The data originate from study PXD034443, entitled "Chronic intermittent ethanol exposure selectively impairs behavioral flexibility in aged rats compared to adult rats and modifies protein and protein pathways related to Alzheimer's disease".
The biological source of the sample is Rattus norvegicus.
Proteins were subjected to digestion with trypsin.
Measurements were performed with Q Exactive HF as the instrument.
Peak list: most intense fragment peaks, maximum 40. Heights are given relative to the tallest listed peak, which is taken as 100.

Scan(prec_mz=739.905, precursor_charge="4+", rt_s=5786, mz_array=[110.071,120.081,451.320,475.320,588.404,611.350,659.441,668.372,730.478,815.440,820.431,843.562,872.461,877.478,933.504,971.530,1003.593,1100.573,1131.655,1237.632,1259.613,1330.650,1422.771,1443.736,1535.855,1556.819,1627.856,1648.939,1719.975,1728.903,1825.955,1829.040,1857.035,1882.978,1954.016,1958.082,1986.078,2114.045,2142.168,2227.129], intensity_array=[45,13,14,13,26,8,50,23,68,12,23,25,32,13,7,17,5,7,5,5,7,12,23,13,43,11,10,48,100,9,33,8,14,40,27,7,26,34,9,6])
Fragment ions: none
Plausible peptides: no peptide assigned